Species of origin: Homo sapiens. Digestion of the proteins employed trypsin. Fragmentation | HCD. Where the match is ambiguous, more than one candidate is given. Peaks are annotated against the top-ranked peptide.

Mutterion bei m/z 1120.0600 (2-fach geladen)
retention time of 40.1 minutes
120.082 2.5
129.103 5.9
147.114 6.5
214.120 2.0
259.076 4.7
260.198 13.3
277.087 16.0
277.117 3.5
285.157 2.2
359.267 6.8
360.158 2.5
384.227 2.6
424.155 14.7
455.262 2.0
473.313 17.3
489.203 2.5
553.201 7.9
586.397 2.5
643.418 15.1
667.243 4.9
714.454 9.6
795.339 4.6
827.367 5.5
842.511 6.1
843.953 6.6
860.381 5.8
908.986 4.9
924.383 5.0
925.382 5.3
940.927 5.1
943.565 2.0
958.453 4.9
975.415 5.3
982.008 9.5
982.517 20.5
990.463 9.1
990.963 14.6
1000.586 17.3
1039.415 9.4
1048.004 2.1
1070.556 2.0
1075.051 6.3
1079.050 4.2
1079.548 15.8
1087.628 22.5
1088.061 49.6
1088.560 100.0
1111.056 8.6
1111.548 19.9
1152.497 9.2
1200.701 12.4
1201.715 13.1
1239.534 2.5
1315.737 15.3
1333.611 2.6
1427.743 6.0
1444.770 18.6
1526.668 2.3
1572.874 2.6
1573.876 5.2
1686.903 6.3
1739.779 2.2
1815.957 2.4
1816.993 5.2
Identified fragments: y1 +K at 147.114, y2 +I at 260.198, y3 +V at 359.267, y4 +N at 473.313, y5 +L at 586.397, y6 +G at 643.418, y7 +A at 714.454, y8 +Q at 842.511, y9 +T at 943.565, y10 +G at 1000.586, y11 +S at 1087.628, y12 +L at 1200.701, y13 +D at 1315.737, y14 +E at 1444.770, y15 +K at 1572.874, y16 +N at 1686.903, y16 2+ at 843.953, y17 +E at 1815.957, y18 2+ +F at 982.008, b2 +M[+15.9949]E at 277.087, b3 +F at 424.155, b4 +E at 553.201, b5 +N at 667.243, b6 +K at 795.339, b7 +E at 924.383, b8 +D at 1039.415, b9 +L at 1152.497, b10 +S at 1239.534, b15 2+ at 827.367, b17 2+ +LN at 940.927, b18 2+ +V at 990.463, y1-H2O at 129.103, y14-NH3 at 1427.743, b2-H2O at 259.076, b3-CH4SO at 360.158, b4-CH4SO at 489.203, b7-CH4SO at 860.381, b8-CH4SO at 975.415, precursor-CH4SO 2+ at 1088.061, precursor-H2O 2+ at 1111.056, precursor-NH3 2+ at 1111.548, internal NV at 214.120, internal GLN at 285.157, internal GLNV at 384.227, F immonium at 120.082, b7 isotope at 925.382, y18 2+ isotope at 982.517, b18 2+ isotope at 990.963, precursor-CH4SO 2+ isotope at 1088.560, y12 isotope at 1201.715
Ranked matches: {"M[+15.9949]EFENKEDLSGTQAGLNVIK": 0.99}
PTMs: oxidation on M1 | Calculated mass: 2238.0838 Da | Mass error: +9.7 ppm | Intensity explained: 90% | Protein match: Cilia- and flagella-associated protein 298 (CFAP298, P57076) | Position in protein: 166-185 | Order not fixed by the main ion series: M1-E2